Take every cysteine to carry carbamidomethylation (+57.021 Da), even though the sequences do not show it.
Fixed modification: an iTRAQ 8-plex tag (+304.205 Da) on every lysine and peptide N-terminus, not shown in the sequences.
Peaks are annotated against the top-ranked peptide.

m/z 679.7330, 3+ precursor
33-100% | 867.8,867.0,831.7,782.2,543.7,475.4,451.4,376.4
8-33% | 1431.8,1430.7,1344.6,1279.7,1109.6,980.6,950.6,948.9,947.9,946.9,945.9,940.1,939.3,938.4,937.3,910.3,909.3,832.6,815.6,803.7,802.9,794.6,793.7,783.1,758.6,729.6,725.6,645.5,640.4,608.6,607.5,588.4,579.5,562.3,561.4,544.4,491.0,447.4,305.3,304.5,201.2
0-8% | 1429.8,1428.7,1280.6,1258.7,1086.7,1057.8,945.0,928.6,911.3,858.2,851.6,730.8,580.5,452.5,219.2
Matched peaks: 376.4 = b1, 831.7 = y12^2, 782.2 = y11^2, 475.4 = b2, 451.4 = y1, 725.6 = y10^2, 607.5 = y2, 304.5 = y2^2, 645.5 = b4, 588.4 = b3, 640.4 = y8^2, 491.0 = y5^2, 447.4 = a2, 758.6 = b5, 815.6 = b6, 1430.7 = b11, 1109.6 = y6, 1279.7 = y8, 980.6 = y5, 1431.8 = b11 13C, 452.5 = y1 13C, 1280.6 = y8 13C, 1057.8 = b8, 851.6 = y4, 928.6 = b7
Assignment: AVIGIGIEEEDRK, probability 0.99
Elemental formula: C75[13C]14H153N23[15N]2O28 | Monoisotopic mass: 2036.1727 Da | Precursor mass error: +2.2 ppm | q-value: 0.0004 | Measured neutral mass: 2036.177 Da | Residues the ladder does not order: E10-D11

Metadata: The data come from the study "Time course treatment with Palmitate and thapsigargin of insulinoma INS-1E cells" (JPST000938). Source species: Rattus rattus. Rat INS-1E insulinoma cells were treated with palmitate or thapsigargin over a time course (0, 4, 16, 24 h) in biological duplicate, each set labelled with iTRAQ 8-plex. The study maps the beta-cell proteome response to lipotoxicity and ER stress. The sample was digested using trypsin. Instrument: LTQ Orbitrap Velos, CID. MS2 resolution: low (0.5 m/z tolerance).